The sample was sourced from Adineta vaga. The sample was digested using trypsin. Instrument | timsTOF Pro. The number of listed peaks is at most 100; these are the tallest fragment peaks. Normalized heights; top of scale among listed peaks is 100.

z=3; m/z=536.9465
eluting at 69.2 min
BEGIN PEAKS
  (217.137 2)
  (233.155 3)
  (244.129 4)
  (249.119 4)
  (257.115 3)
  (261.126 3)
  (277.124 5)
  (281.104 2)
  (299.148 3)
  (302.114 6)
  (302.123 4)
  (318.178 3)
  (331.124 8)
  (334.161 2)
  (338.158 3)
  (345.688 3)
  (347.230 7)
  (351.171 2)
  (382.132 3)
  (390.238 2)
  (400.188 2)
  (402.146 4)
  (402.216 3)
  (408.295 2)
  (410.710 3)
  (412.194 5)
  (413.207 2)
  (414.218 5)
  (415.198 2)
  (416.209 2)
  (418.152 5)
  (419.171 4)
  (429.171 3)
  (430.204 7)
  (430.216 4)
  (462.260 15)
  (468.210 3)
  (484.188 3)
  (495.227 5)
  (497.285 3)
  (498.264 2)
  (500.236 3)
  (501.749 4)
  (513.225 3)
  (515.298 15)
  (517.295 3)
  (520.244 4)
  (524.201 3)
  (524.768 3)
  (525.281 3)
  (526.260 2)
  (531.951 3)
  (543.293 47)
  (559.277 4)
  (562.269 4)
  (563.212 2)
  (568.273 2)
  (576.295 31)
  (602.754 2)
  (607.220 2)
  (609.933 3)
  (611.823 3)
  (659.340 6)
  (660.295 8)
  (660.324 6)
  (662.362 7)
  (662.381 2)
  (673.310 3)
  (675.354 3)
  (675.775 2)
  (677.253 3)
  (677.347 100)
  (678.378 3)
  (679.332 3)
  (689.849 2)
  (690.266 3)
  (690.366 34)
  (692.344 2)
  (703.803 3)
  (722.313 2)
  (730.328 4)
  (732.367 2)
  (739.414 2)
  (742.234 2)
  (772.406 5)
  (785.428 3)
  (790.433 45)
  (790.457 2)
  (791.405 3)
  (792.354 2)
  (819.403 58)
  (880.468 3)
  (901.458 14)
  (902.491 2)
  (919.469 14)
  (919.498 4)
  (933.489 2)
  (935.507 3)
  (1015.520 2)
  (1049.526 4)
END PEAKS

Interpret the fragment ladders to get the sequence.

The 3+ precursor ion, m/z 536.9465, has neutral mass 1607.818 Da.

Start at 19.018 (water plus a proton) and follow the y series from the C-terminus:
y ion 347.230: +328.212 = an open gap
y ion 462.260: +115.030 = D
y ion 576.295: +114.035 = N
y ion 677.347: +101.052 = T
y ion 790.433: +113.086 = L/I
y ion 919.469: +129.036 = E
Last y ion to MH+: 689.36 = an open gap

Reading from the N-terminal end, the b series starts at a proton (1.007):
b2 244.129: +243.122 = a gap consistent with D + K, or R + S
b3 430.204: +186.075 = W
b4 543.293: +113.089 = L/I
b5 690.366: +147.073 = F
b6 819.403: +129.037 = E

Partial sequence: <gap 243.122>WLFELTND<gap 328.212>. Each L may be isoleucine.

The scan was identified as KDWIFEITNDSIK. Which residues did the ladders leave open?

243.122 = KD (calculated 243.122)
328.212 = SIK (calculated 328.211)
The peptide's calculated mass is 1607.820 Da.

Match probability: 0.99
Interpreted peaks: y(6)+ (677.347); b(6)+ (819.403); b(4)+ (543.293); y(7)+ (790.433); b(5)+ (690.366); y(5)+ (576.295); y(4)+ (462.260); a(4)+ (515.298); y(8)+ (919.469); y(8)-H2O+ (901.458); int(TND) (331.124); b(3)+ (430.204); a(5)+ (662.362); y(3)+ (347.230); y(6)-H2O+ (659.340); int(DW) (302.114); y(6)-NH3+ (660.324); y(7)-H2O+ (772.406); b(3)-H2O+ (412.194); b(2)+ (244.129); y(9)-NH3+ (1049.526); y(5)-NH3+ (559.277); int(DWIF) (562.269); a(3)+ (402.216); a(6)+ (791.405); b(4)-H2O+ (525.281); y(9)-H2O++ (524.768); b(5)++ (345.688); int(DWI) (415.198); b(8)-H2O+ (1015.520); y(12)-NH3++ (732.367); b(4)-NH3+ (526.260)